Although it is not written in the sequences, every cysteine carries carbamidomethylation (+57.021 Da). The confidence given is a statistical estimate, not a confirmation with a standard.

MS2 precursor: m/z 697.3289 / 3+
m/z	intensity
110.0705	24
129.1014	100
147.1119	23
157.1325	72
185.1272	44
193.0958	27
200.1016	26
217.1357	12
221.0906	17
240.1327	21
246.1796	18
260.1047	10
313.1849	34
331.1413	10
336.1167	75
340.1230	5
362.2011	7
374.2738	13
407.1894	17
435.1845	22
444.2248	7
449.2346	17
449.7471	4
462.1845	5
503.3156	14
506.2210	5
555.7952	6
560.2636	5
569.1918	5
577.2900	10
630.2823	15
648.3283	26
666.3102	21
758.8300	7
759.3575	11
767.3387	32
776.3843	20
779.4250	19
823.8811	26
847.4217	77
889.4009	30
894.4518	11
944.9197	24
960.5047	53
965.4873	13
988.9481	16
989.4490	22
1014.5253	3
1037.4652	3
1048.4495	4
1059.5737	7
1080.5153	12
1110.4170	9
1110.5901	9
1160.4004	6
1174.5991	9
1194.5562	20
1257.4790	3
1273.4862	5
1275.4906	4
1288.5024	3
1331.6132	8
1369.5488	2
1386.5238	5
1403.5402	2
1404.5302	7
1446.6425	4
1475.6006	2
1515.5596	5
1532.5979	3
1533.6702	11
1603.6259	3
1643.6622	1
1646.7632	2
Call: LAQMISDHNDADFEEKVK
Reliability: secure
Runners-up: -
Precursor mass error: -6.6 ppm; Explained intensity: 55%; Organism: Homo sapiens
Identified fragments: y1 (147.11); y2 (246.18); y3 (374.27); y4 (503.32); y6 (779.43); y7 (894.45); y8 (965.49); y9 (1080.52); y10 (1194.56); y11 (1331.61); y11(2+) (666.31); y12 (1446.64); y13 (1533.67); y13(2+) (767.34); y14 (1646.76); y14(2+) (823.88); y15(2+) (889.40); y17(2+) (988.95); b2 (185.13); b3 (313.18); b4 (444.22); y1-H2O (129.10); y13-NH3(2+) (758.83); y16-NH3(2+) (944.92); a2 (157.13); int. AQ (200.10); int. QM (260.10); int. AQM (331.14); int. SDH (340.12); immonium H (110.07); y17(2+) isotope (989.45)

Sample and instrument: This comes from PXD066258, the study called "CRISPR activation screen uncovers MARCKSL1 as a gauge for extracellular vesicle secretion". Taxonomy: Homo sapiens. The digest was prepared with trypsin. The fragments were produced by HCD.